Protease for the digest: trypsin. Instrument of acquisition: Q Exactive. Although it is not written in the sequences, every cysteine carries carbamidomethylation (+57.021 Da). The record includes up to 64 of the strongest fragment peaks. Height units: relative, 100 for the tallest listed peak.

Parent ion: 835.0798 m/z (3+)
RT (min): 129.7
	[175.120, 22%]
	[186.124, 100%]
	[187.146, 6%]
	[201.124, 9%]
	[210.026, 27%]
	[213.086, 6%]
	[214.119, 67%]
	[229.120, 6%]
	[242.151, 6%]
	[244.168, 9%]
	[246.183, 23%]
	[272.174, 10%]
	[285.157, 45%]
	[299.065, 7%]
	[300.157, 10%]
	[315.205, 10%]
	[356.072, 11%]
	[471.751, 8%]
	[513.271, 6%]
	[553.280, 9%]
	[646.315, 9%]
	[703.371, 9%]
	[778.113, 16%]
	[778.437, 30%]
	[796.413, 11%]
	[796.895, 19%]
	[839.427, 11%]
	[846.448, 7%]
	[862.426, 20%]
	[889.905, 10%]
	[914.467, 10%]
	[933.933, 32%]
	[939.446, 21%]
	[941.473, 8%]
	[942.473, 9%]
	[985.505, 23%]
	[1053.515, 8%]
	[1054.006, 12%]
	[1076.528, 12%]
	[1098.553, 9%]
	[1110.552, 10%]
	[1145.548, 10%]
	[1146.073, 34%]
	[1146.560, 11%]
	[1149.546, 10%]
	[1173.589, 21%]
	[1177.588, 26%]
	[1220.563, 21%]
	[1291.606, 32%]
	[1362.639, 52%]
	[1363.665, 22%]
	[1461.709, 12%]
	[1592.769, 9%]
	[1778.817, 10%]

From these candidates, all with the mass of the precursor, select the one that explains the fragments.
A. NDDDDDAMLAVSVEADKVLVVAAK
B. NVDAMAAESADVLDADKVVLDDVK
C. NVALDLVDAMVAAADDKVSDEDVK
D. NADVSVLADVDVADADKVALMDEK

Select C (NVALDLVDAMVAAADDKVSDEDVK). Number of matched b and y ions: 1 for A, 3 for B, 16 for C and 0 for D.

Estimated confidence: confident, 99%
Fragment matches:
186.124,a2
214.119,b2
1362.639,y13
285.157,b3
1291.606,y12
246.183,y2
939.446,y18++
1220.563,y11
1461.709,y14
300.157,int ALD
889.905,y17++
1149.546,y10
1778.817,y17
315.205,int KVS
1145.548,y22++
201.124,int LD-CO
1592.769,y15
646.315,y12++
1053.515,y20++
941.473,b19-NH3++
513.271,b5
242.151,int VAA
229.120,int LD